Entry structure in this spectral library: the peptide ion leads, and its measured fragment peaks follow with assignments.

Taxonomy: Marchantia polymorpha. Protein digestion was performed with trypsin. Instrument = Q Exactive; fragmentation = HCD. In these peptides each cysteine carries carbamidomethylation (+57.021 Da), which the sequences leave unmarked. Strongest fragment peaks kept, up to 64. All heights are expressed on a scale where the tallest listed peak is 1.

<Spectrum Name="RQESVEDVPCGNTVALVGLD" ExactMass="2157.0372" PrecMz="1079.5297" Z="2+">
<mzs>129.103 143.119 171.113 185.130 185.166 227.177 247.129 258.092 270.182 284.199 285.169 304.151 341.220 355.273 403.220 426.308 429.157 512.194 516.304 530.205 587.340 600.310 611.263 612.257 629.269 682.295 683.283 700.310 727.825 729.363 731.446 733.375 736.827 763.844 772.351 777.354 786.361 795.380 796.366 799.375 812.872 813.382 821.880 828.887 844.382 860.406 864.422 869.914 878.421 906.926 907.423 912.452 928.456 943.451 956.454 969.483 1082.560 1200.509 1215.583 1358.726 1359.712 1371.602 1571.686 1642.724</mzs>
<intensities>0.03 0.05 0.12 0.08 0.05 0.03 0.09 0.07 0.09 0.05 0.05 0.06 0.06 0.04 0.13 0.05 0.12 0.12 0.05 0.08 0.03 0.08 0.08 0.04 0.07 0.06 0.08 0.12 0.16 0.10 0.09 0.04 0.21 0.07 0.13 0.13 0.07 0.04 0.04 0.04 0.06 0.18 0.20 0.11 0.49 0.04 0.04 0.05 0.21 0.04 0.05 0.07 0.04 1.00 0.06 0.04 0.03 0.04 0.08 0.09 0.05 0.04 0.05 0.03</intensities>
<assignment>"" "internal-VA-CO" "internal-VA" "internal-AL" "" "" "y2" "internal-PC" "internal-LVG" "internal-VAL" "b2" "y3" "internal-ALVG" "" "y4" "" "internal-PCGN" "" "y5" "internal-PCGNT" "y6" "b5" "" "" "internal-PCGNTV" "" "" "" "b13-H2O++" "" "" "" "b13++" "" "" "b14-H2O++" "b14++" "" "" "" "b15-H2O++" "" "b15++" "" "b7" "" "" "b16-NH3++" "b16++" "" "" "" "" "b8" "" "" "" "" "" "" "" "b12" "" ""</assignment>
</Spectrum>
Chance of being right: 99%

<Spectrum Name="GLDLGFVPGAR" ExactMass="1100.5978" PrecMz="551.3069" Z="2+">
<mzs>104.053 110.072 120.081 129.103 136.076 143.118 143.130 157.134 167.056 169.133 171.113 173.092 175.119 177.088 183.149 185.165 187.144 197.130 199.108 201.124 205.098 209.093 214.157 215.139 216.099 226.119 227.103 228.135 229.119 235.108 239.095 244.130 286.140 286.173 298.138 318.183 322.181 325.187 343.162 343.196 354.202 371.230 383.204 400.231 417.256 428.252 433.208 499.300 542.797 643.346 646.368 684.899 702.068 702.405 703.390 735.093 735.421 767.437 767.781 768.116 779.953 816.475 872.034 931.501</mzs>
<intensities>0.02 0.03 0.18 0.12 0.05 0.60 0.03 0.02 0.02 0.03 0.51 0.06 0.12 0.03 0.02 0.04 0.02 0.02 0.03 0.29 0.02 0.03 0.05 0.04 0.03 0.09 0.03 0.05 0.14 0.02 0.06 0.05 0.79 0.02 0.02 0.04 0.04 0.03 0.08 0.02 0.02 0.06 0.19 0.63 0.03 0.03 0.05 0.28 0.02 0.04 0.29 0.02 0.04 0.03 1.00 0.04 0.07 0.04 0.07 0.02 0.07 0.21 0.02 0.20</intensities>
<assignment>"" "" "imm. F" "" "" "a2" "" "" "" "internal-VP-CO" "b2" "" "y1" "" "" "" "" "internal-VP" "" "internal-LD-CO" "internal-GF" "" "" "" "" "internal-PGA" "" "" "internal-LD" "" "" "" "b3" "" "" "internal-LGF" "" "internal-VPGA" "" "" "" "" "y4-NH3" "y4" "" "" "internal-DLGF" "y5" "prec-NH3++" "" "y6" "" "" "" "y7" "" "" "" "" "" "" "y8" "" "y9"</assignment>
</Spectrum>
Chance of being right: 99%